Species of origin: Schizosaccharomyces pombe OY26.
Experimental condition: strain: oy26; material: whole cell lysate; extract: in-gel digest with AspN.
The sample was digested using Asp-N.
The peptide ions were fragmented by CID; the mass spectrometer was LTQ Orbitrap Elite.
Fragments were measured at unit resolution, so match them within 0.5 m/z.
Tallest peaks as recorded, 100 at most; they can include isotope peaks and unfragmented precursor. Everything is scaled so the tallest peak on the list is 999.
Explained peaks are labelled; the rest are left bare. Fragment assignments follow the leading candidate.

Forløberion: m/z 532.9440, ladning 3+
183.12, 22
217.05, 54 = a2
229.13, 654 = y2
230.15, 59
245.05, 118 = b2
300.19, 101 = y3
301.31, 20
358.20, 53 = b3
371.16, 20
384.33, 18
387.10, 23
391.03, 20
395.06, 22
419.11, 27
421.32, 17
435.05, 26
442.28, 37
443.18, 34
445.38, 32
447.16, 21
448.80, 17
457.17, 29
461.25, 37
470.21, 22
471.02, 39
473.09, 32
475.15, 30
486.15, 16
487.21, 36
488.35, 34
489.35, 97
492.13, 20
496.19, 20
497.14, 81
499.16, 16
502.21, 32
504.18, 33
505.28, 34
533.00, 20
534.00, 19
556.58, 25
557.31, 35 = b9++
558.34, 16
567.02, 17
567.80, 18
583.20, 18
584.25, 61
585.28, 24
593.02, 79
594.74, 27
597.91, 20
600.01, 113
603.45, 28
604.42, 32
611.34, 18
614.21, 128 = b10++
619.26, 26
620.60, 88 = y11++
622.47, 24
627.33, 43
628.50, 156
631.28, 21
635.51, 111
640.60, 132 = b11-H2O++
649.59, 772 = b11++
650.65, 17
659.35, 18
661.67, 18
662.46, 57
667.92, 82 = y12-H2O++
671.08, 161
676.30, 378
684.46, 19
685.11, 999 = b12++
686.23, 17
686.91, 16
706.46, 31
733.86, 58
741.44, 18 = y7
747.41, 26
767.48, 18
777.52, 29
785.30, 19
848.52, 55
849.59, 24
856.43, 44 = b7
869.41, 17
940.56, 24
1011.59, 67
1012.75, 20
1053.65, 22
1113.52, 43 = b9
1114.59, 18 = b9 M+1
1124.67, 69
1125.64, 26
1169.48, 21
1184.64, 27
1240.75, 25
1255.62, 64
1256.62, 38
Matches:
1) DELYTYAKEIAAPI | 0.99
Modified residues: none
Monoisotopic mass: 1595.8083 Da
Precursor mass error: +1.2 ppm
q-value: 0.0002
From protein: Probable pyridoxal 5'-phosphate synthase subunit PDX1 (snz1, O14027)
Residues: 182-195
Taxon: Schizosaccharomyces pombe
Residues the ladder does not order: D1-E2, Y4-A7, K8-E9, P13-I14